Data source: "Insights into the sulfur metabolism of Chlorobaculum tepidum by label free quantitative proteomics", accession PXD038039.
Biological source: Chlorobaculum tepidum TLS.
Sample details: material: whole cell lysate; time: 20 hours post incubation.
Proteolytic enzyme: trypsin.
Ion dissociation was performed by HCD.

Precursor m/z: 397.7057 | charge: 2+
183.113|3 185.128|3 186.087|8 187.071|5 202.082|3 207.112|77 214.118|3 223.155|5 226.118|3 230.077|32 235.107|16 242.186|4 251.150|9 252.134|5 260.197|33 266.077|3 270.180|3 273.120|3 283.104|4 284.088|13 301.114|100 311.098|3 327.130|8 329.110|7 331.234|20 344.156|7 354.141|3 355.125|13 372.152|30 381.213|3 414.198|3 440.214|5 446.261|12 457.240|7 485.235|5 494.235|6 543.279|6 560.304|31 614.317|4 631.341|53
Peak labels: y2 +LK = 260.197, y3 +A = 331.234, y4 +D = 446.261, y5 +N = 560.304, y6 +A = 631.341, b2 +YA = 235.107, y2-H2O = 242.186, y5-NH3 = 543.279, y6-NH3 = 614.317, a2 = 207.112, internal AL = 185.128, internal AN = 186.087, internal DA = 187.071, internal ND-CO = 202.082, internal ND = 230.077, internal AND = 301.114, internal ANDA = 372.152, internal NDAL = 414.198
Ranking:
  YANDALK (confident)
Modified residues: none; Elemental formula: C35H55N9O12; Calculated mass: 793.3970 Da; Precursor mass error: -0.2 ppm; Matched intensity: 79%; Cleavages seen: 5 of 6; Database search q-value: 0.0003; Protein match: OmpA family protein (CT1353, Q8KCR0); Protein positions: 215-221; Organism: Chlorobaculum tepidum; Precursor neutral mass: 793.397 Da; Specificity: one end was not made by the enzyme; Residues whose order the peaks leave open: L6-K7